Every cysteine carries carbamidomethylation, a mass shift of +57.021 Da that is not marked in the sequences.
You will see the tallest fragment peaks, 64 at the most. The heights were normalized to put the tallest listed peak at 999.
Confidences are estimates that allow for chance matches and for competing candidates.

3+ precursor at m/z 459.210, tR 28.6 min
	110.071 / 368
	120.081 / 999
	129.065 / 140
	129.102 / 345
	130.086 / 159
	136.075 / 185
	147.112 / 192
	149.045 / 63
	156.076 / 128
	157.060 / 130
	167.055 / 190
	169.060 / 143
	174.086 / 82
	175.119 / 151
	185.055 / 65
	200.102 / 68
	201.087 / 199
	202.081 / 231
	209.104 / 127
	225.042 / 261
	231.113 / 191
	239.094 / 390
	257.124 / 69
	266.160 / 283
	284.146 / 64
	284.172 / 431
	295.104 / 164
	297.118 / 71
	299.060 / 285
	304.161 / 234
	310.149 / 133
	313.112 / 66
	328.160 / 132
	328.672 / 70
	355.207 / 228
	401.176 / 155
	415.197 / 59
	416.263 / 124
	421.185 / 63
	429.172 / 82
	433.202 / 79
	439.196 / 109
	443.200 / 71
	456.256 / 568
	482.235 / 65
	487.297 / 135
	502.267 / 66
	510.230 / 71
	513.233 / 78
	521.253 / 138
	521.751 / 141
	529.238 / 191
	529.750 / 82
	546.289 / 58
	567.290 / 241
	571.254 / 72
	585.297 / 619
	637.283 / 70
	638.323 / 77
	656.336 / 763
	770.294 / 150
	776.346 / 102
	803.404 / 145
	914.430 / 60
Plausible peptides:
1. [+43.0058]-NSAQQ[+0.9840]FAETAHK | very weak, 35%
2. [+43.0058]-N[+0.9840]SAQQFAETAHK | very weak, 30%
3. [+43.0058]-NSAQ[+0.9840]QFAETAHK | very weak, 30%
Organism: Homo sapiens | Neutral mass: 1374.608 Da
Annotated peaks, assuming the first: 110.07: imm. H | 120.08: imm. F | 129.10: y1-H2O | 130.09: y1-NH3 | 147.11: y1 | 200.10: int(AQ) | 201.09: int(AE) | 209.10: int(AH) | 266.16: y2-H2O | 284.15: y5-H2O 2+ | 284.17: y2 | 310.15: int(TAH) | 328.67: y6 2+ | 355.21: y3 | 439.20: int(ETAH) | 456.26: y4 | 521.75: y9-H2O 2+ | 567.29: y5-H2O | 585.30: y5 | 638.32: y6-H2O | 656.34: y6 | 803.40: y7 | 914.43: y8-H2O

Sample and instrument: The biological source of the sample is Homo sapiens. The protease here was trypsin. Fragment ions were generated by HCD.